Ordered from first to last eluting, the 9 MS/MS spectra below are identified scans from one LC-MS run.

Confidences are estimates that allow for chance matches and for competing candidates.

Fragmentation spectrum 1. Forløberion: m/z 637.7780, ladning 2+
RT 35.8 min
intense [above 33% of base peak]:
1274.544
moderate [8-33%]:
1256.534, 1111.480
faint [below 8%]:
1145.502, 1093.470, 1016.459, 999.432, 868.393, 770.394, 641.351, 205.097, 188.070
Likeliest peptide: EEMDERFRY 90%
Precursor neutral mass: 1273.541 Da
Explained peaks: 1274.544 p | 770.394 y5 | 1093.470 b8 | 1016.459 y7 | 1145.502 y8 | 999.432 y7-NH3 | 641.351 y4 | 868.393 y6-NH3

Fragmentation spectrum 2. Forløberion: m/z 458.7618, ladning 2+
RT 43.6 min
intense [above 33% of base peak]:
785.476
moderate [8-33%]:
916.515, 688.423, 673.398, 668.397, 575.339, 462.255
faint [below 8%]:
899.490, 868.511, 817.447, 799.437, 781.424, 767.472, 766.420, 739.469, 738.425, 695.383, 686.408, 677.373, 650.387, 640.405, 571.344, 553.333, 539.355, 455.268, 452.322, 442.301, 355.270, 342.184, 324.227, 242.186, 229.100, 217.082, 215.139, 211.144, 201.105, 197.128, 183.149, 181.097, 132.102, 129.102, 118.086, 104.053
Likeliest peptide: MPLLKSEV 99%
Precursor neutral mass: 915.509 Da
Explained peaks: 785.476 y7 | 575.339 y5 | 688.423 y6 | 668.397 int PLLKSE | 462.255 y4 | 916.515 p | 211.144 int PL | 183.149 int PL-CO | 452.322 int PLLK | 324.227 int PLL | 767.472 y7-H2O | 242.186 int LK | 342.184 b3 | 201.105 a2 | 539.355 int PLLKS | 104.053 M immonium | 799.437 b7 | 229.100 b2 | 118.086 y1 | 442.301 int LLKS | 217.082 int SE | 781.424 b7-H2O | 355.270 int LLK | 455.268 b4

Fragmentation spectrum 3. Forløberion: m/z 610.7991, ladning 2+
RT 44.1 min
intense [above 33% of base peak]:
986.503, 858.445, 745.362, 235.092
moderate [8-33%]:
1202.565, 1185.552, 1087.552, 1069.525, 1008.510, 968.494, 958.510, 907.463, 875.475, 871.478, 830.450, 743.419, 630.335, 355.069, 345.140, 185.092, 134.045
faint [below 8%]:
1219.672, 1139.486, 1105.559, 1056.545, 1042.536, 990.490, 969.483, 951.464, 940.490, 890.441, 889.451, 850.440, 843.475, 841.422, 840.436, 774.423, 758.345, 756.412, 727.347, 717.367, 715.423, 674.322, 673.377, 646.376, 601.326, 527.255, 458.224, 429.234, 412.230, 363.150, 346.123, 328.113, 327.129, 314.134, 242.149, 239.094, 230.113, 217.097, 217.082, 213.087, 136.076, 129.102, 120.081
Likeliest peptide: DPTGRFAIQTD 99%
Precursor neutral mass: 1219.584 Da
Explained peaks: 858.445 b8 | 986.503 b9 | 745.362 b7 | 235.092 y2 | 830.450 a8 | 1087.552 b10 | 345.140 y3-H2O | 907.463 y8 | 1008.510 y9 | 958.510 a9 | 185.092 a2 | 968.494 b9-H2O | 134.045 y1 | 630.335 int PTGRFA | 363.150 y3 | 990.490 y9-H2O | 717.367 a7 | 213.087 b2 | 217.082 y2-H2O | 840.436 b8-H2O | 242.149 int IQ | 346.123 y3-NH3 | 527.255 b5 | 969.483 b9-NH3 | 727.347 b7-H2O | 314.134 b3 | 674.322 b6 | 889.451 y8-H2O | 1105.559 y10 | 890.441 y8-NH3 | 230.113 int QT | 458.224 y4-H2O | 412.230 int PTGR | 850.440 y7 | 841.422 b8-NH3 | 120.081 F immonium

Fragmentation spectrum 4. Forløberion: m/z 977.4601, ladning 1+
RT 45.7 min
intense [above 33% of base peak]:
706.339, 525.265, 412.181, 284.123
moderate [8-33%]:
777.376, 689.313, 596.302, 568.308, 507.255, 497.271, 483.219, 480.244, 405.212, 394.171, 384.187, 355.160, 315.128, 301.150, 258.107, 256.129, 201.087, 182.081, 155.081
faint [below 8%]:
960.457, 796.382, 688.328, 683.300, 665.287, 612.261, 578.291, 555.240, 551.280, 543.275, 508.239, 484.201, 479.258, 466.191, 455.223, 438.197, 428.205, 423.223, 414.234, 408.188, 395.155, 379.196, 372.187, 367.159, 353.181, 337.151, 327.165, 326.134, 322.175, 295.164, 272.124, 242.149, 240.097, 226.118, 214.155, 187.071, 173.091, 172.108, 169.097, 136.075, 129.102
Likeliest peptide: AEAPGEQLY 99%
Precursor neutral mass: 976.453 Da
Explained peaks: 412.181 int PGEQ | 284.123 int PGE | 706.339 y6 | 525.265 int PGEQL | 355.160 int EAPG | 315.128 int GEQ | 405.212 y3-H2O | 201.087 b2 | 182.081 y1 | 689.313 y6-NH3 | 777.376 y7 | 683.300 b7 | 272.124 b3 | 295.164 y2 | 688.328 y6-H2O | 423.223 y3 | 173.091 a2 | 796.382 b8 | 136.075 Y immonium | 555.240 b6 | 665.287 b7-H2O | 226.118 int APG | 408.188 b5-H2O

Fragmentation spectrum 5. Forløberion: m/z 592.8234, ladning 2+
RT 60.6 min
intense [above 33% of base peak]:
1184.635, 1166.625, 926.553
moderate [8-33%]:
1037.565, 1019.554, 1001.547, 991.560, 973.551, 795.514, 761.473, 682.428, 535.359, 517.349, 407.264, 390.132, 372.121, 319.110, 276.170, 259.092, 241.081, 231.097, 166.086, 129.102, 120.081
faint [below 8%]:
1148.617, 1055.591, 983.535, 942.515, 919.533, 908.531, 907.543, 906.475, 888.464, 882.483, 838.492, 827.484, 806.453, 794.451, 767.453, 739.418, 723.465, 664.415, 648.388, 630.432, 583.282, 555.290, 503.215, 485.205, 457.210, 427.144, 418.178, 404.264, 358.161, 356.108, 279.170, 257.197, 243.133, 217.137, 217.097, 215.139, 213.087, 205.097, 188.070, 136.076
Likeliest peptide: EEMIFKKLF 99%
Precursor neutral mass: 1183.632 Da
Explained peaks: 1184.635 p | 926.553 y7 | 1001.547 b8-H2O | 682.428 y5 | 259.092 b2 | 1019.554 b8 | 795.514 y6 | 390.132 b3 | 231.097 a2 | 517.349 y4-H2O | 372.121 b3-H2O | 166.086 y1 | 276.170 int FK | 535.359 y4 | 120.081 F immonium | 407.264 y3 | 991.560 a8 | 241.081 b2-H2O | 888.464 b7-H2O | 1055.591 y8 | 906.475 b7 | 485.205 b4-H2O | 279.170 y2 | 404.264 int FKK | 503.215 b4 | 257.197 int KK

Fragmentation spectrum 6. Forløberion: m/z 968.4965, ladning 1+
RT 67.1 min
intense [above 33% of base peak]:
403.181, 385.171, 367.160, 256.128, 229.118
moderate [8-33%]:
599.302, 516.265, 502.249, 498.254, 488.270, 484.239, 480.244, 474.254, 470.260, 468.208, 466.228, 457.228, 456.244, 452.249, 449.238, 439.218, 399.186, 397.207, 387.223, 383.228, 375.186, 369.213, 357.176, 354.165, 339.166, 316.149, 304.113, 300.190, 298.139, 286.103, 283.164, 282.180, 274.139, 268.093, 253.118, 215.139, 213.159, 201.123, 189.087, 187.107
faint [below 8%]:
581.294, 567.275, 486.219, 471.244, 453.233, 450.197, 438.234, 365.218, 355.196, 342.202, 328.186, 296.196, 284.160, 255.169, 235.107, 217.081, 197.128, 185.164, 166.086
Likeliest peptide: VESSVLTSF 98%
Precursor neutral mass: 967.489 Da
Explained peaks: 385.171 b4-H2O | 229.118 b2 | 256.128 int SSV-H2O | 403.181 b4 | 484.239 b5-H2O | 201.123 a2 | 253.118 y2 | 286.103 int ESS-H2O | 316.149 b3 | 274.139 int SSV | 474.254 a5 | 502.249 b5 | 387.223 int SSVL | 449.238 y4-H2O | 300.190 int SVL | 282.180 int SVL-H2O | 375.186 a4 | 354.165 y3 | 304.113 int ESS | 235.107 y2-H2O | 166.086 y1

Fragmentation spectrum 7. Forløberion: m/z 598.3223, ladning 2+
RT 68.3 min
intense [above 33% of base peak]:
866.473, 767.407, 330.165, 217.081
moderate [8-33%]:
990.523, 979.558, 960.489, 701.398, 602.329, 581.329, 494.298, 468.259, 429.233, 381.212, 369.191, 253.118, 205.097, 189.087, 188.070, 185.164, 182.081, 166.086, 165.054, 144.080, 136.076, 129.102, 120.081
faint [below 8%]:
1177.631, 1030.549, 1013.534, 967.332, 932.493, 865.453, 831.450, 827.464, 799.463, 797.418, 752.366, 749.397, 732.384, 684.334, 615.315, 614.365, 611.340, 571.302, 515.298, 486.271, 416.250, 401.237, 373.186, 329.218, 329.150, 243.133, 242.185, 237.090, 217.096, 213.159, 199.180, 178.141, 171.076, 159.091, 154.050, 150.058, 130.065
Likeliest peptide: SEIVWSIKSF 99%
Precursor neutral mass: 1194.630 Da
Explained peaks: 767.407 y6 | 217.081 b2 | 330.165 b3 | 866.473 y7 | 581.329 y5 | 381.212 y3 | 979.558 y8 | 189.087 a2 | 120.081 F immonium | 429.233 b4 | 494.298 y4 | 253.118 y2 | 185.164 int IV-CO | 166.086 y1 | 242.185 int IK | 159.091 W immonium | 213.159 int IV | 749.397 y6-H2O | 401.237 a4 | 515.298 int WSIK | 486.271 int IVWS | 797.418 b7-H2O | 1013.534 b9-NH3 | 684.334 b6-H2O | 373.186 int VWS | 329.218 int SIK | 243.133 int EI | 615.315 b5 | 1030.549 b9 | 416.250 int SIKS

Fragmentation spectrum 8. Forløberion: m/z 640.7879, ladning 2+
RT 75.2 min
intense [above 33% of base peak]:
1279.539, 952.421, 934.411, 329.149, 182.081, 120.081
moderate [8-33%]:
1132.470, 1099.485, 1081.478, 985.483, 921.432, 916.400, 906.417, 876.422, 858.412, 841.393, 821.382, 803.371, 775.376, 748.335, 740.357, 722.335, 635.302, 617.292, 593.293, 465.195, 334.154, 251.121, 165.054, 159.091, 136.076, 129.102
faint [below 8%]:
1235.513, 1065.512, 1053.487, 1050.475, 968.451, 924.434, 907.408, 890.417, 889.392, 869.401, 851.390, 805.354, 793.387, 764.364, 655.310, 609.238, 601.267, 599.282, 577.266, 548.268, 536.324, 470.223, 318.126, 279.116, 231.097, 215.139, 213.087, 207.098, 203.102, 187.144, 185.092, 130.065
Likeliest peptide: ETEKFWMFY 99%
Precursor neutral mass: 1279.561 Da
Explained peaks: 120.081 F immonium | 182.081 y1 | 329.149 y2 | 934.411 b7-H2O | 952.421 b7 | 136.076 Y immonium | 803.371 b6-H2O | 821.382 b6 | 617.292 b5-H2O | 1099.485 b8 | 1081.478 b8-H2O | 465.195 int FWM | 593.293 int KFWM | 334.154 int FW | 251.121 int MF-CO | 635.302 b5 | 159.091 W immonium | 921.432 y6 | 279.116 int MF | 203.102 a2 | 1050.475 y7 | 318.126 int WM | 231.097 b2 | 470.223 b4-H2O | 213.087 b2-H2O | 793.387 a6

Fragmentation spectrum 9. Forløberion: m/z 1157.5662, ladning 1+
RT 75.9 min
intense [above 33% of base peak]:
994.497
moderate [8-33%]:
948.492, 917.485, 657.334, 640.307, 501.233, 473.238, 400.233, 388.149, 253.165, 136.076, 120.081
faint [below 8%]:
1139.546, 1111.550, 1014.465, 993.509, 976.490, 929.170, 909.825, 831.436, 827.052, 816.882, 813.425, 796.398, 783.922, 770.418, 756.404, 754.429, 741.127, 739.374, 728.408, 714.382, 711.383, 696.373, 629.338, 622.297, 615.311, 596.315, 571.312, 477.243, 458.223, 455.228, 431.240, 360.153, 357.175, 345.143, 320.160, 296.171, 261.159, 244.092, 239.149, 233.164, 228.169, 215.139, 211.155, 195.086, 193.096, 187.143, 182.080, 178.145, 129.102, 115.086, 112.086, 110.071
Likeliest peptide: (-17.03)-QEFIRVGYY 99%
Precursor neutral mass: 1156.559 Da
Explained peaks: 657.334 b5 | 473.238 a4 | 388.149 b3 | 501.233 b4 | 640.307 b5-NH3 | 948.492 a8 | 917.485 y7 | 120.081 F immonium | 136.076 Y immonium | 976.490 b8 | 728.408 a6 | 739.374 b6-NH3 | 1139.546 p-H2O | 629.338 a5 | 796.398 b7-NH3 | 345.143 y2 | 360.153 a3 | 770.418 y6 | 813.425 b7 | 756.404 b6 | 112.086 R-NH3 immonium | 182.080 y1 | 320.160 int VGY

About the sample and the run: The analysed material came from Homo sapiens. The study asks whether proteasome-catalyzed peptide cis-splicing generates HLA class I-bound HIV-1 epitopes on infected cells. HLA-I peptides were immunoprecipitated from HIV-1-infected and uninfected human cell lines (C8166 T cells and CD4.221 single HLA allele transfectants) and sequenced de novo by LC-MS/MS to find spliced viral peptides. Sample details: strain: C8166; material: T cell line cells; treatment: uninfected; extract: HLA class I-bound peptides (W6/32 immunoprecipitation). These peptides were analyzed without prior protease digestion. The mass spectrometer was Orbitrap Fusion Lumos.